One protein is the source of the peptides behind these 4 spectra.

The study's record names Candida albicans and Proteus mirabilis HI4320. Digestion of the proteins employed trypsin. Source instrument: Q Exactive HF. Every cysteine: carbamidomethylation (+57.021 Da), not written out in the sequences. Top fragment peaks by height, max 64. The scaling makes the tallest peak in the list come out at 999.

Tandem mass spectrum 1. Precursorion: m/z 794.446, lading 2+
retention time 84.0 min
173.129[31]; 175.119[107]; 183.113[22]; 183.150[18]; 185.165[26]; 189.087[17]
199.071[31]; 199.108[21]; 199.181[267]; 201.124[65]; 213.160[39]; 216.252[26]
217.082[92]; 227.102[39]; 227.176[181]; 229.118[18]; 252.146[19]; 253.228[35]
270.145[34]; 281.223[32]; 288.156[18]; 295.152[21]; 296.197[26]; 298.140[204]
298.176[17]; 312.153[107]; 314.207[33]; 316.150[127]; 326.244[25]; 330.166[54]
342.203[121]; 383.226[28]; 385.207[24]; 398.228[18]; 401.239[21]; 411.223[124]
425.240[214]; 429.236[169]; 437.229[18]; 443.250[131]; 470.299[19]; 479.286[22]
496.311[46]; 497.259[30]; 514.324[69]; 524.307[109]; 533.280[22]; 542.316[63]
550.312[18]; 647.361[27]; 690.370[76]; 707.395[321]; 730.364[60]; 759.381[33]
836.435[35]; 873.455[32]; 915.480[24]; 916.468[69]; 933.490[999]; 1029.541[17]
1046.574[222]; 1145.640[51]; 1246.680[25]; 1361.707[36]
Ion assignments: internal TV-CO at 173.129, y1 at 175.119, internal TV-H2O at 183.113, internal VI-CO at 185.165, internal DT-CO at 189.087, internal DT-H2O at 199.071, internal PE-CO at 199.108, a2 at 199.181, internal TV at 201.124, internal VI at 213.160, internal DT at 217.082, internal PE at 227.102, b2 at 227.176, internal ID at 229.118, y2-NH3 at 295.152, internal DTV-H2O at 298.140, internal IDT-H2O at 312.153, a3 at 314.207, internal DTV at 316.150, internal IDT at 330.166, b3 at 342.203, b4-H2O at 425.240, internal IDTV at 429.236, b4 at 443.250, y5 at 497.259, a5 at 514.324, b5-H2O at 524.307, internal PLGGAH at 533.280, b5 at 542.316, y7-NH3 at 690.370, y7 at 707.395, y8 at 836.435, y9-H2O at 915.480, y9-NH3 at 916.468, y9 at 933.490, y10-NH3 at 1029.541, y10 at 1046.574, y11 at 1145.640, y12 at 1246.680, y13 at 1361.707
Best hit: LIDTVIPEPLGGAHR
P(correct): 99%

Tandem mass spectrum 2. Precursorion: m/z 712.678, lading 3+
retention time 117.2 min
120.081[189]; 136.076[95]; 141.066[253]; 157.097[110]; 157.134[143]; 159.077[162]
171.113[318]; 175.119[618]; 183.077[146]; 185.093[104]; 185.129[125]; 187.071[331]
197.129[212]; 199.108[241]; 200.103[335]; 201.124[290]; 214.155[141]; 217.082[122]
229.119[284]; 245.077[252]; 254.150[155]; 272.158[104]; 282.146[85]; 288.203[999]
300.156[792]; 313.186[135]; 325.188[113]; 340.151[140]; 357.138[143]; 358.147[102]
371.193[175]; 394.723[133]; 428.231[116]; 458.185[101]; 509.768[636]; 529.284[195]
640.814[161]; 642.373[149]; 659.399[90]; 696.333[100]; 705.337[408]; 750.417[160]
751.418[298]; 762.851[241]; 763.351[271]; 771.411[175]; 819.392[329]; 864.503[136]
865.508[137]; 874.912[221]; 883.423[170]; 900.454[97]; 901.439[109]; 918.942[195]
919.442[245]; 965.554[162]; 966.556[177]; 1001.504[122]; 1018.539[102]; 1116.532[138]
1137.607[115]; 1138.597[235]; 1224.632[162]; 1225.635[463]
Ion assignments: F immonium at 120.081, internal LA-CO at 157.134, a2 at 159.077, y1 at 175.119, internal LA at 185.129, b2 at 187.071, internal AQ at 200.103, internal DL-CO at 201.124, internal DT at 217.082, internal DL at 229.119, internal DE at 245.077, a3 at 272.158, b3-H2O at 282.146, b3 at 300.156, internal LAQ at 313.186, b4 at 371.193, y6²⁺ at 394.723, y8²⁺ at 509.768, y4-NH3 at 529.284, y10²⁺ at 640.814, y5-NH3 at 642.373, y5 at 659.399, y11-H2O²⁺ at 696.333, y11²⁺ at 705.337, y12²⁺ at 762.851, y12²⁺ isotope at 763.351, y6-NH3 at 771.411, y13²⁺ at 819.392, y14-NH3²⁺ at 874.912, y14²⁺ at 883.423, y7-NH3 at 900.454, y15²⁺ at 918.942, y15²⁺ isotope at 919.442, y8-NH3 at 1001.504, y9-NH3 at 1116.532
Best hit: ADLAQLDEFDTEELTNRR
P(correct): 99%

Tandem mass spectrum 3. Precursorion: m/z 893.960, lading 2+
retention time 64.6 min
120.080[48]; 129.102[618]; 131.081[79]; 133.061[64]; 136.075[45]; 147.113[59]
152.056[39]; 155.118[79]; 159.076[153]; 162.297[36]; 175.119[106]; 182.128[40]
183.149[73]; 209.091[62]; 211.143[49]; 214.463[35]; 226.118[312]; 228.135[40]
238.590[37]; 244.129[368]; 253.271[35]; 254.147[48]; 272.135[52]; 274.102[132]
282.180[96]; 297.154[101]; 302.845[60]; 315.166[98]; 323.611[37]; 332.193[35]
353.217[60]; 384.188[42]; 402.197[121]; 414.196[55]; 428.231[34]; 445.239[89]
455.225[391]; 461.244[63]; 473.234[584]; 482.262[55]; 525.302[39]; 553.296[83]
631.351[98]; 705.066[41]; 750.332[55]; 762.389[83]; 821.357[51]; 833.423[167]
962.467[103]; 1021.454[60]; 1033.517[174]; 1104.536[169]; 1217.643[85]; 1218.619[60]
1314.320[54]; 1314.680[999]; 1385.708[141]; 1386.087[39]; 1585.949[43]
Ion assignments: a2 at 131.081, b2 at 159.076, y1 at 175.119, internal PL-CO at 183.149, internal PL at 211.143, internal DK at 244.129, y2-NH3 at 272.135, b3 at 274.102, internal APL at 282.180, internal ADK at 315.166, internal APLA at 353.217, b4-H2O at 384.188, b4 at 402.197, a5 at 445.239, b5-H2O at 455.225, y4 at 461.244, b5 at 473.234, internal PLAAE at 482.262, internal PLAAEA at 553.296, y6 at 631.351, y7 at 762.389, y8 at 833.423, y9 at 962.467, y10 at 1033.517, y11 at 1104.536, y12 at 1217.643, y13 at 1314.680, y14 at 1385.708
Best hit: SADKAPLAAEAMGITANR
P(correct): 99%

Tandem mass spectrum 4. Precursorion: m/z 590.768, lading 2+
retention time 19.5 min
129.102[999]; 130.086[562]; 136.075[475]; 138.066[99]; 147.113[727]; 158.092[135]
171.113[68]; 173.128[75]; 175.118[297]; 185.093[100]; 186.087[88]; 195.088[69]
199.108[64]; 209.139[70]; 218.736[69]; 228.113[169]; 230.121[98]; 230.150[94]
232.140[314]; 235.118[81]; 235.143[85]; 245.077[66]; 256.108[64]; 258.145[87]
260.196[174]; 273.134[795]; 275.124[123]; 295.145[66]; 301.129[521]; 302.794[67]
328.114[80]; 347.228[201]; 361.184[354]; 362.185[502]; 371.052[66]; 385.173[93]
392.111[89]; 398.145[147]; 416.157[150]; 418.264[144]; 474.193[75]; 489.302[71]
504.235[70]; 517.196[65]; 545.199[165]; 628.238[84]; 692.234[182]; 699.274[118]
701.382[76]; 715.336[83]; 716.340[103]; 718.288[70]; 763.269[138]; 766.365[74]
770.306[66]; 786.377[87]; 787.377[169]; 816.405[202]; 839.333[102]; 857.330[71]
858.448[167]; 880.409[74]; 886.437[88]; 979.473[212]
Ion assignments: y1-H2O at 129.102, y1-NH3 at 130.086, Y immonium at 136.075, y1 at 147.113, internal DE at 245.077, y2 at 260.196, a2 at 273.134, b2 at 301.129, y3 at 347.228, internal DEM[Oxidation] at 392.111, b3-H2O at 398.145, b3 at 416.157, y4 at 418.264, y5 at 489.302, b4 at 545.199, b5-CH4SO at 628.238, b5 at 692.234, b6-CH4SO at 699.274, y7-CH4SO at 701.382, b6 at 763.269, b7-CH4SO at 770.306, y8-CH4SO at 816.405, y8 at 880.409, y9-CH4SO at 979.473
Best hit: HYDEM[Oxidation]AASLK
P(correct): 99%

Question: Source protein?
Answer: Acetyl-coenzyme A carboxylase carboxyl transferase subunit alpha (accA_1, A0A1Z1SSQ4, Proteus mirabilis).

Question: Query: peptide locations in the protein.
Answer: SADKAPLAAEAMGITANR (240-257), LIDTVIPEPLGGAHR (263-277), HYDEMAASLK (278-287), ADLAQLDEFDTEELTNRR (292-309).

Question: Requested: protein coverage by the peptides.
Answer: 19% (61 of 319 residues).